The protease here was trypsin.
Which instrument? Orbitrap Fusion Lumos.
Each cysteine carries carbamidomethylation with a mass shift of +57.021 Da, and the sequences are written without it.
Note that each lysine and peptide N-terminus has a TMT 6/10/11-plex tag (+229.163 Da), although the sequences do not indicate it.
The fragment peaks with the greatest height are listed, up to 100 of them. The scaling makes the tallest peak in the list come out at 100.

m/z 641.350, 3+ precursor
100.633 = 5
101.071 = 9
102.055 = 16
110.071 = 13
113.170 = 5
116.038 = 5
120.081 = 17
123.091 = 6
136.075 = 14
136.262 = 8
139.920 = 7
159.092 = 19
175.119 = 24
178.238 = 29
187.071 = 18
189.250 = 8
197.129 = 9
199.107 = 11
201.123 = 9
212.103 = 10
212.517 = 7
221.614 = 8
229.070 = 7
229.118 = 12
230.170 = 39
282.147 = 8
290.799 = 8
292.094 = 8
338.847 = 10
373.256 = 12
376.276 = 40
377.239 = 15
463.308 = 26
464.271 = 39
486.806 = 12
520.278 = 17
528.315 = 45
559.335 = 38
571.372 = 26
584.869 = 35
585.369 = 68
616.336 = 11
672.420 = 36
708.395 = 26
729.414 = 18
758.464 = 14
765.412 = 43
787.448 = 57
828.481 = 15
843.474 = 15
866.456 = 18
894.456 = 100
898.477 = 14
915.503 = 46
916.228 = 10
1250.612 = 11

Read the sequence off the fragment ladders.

The 3+ precursor ion, m/z 641.350, has neutral mass 1921.028 Da.

The y-ion series, read from the C-terminus, with a start of 19.018 (water plus a proton):
y1 175.119: +156.101 = R
y3 373.256: +198.137 = tentatively V + V
y4 559.335: +186.079 = W
y5 672.420: +113.085 = L/I
y6 787.448: +115.028 = D
y7 915.503: +128.055 = Q
Delta mass, final y ion to intact peptide (MH+): 1006.53 = a gap, not read here

The b-ion series, read from the N-terminus, with a start of 1.007 (one proton):
b1 377.239: +376.232 = F with the terminal +229.16
b2 464.271: +87.032 = S
b4 708.395: +244.124 = a gap that fits F + P, or L/I + M (order open)
b5 765.412: +57.017 = G
b6 894.456: +129.044 = E

Between the cleavages of b 894.456 and y 915.503, by the precursor mass: 113.08 = L/I

That gives FS(244.124 Da)GELQDLW(198.137 Da)R; these steps do not settle the rest. Leu and Ile weigh the same, so both are written L.

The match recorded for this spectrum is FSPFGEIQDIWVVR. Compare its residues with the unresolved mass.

244.124 Da is PF, whose residues add up to 244.121.
198.137 Da is VV, whose residues add up to 198.137.
Total: 1921.030 Da calculated, 1921.028 Da from the precursor.

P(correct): 99%
Fragment annotation:
- immonium Q, 101.071
- immonium E, 102.055
- immonium F, 120.081
- immonium W, 159.092
- y1, 175.119
- internal GE, 187.071
- internal DI-CO, 201.123
- internal DI, 229.118
- intact tag, 230.170
- y3, 373.256
- b1, 377.239
- b2, 464.271
- y4, 559.335
- y5, 672.420
- b4, 708.395
- b5, 765.412
- y6, 787.448
- a6, 866.456
- b6, 894.456
- y7-NH3, 898.477
- y7, 915.503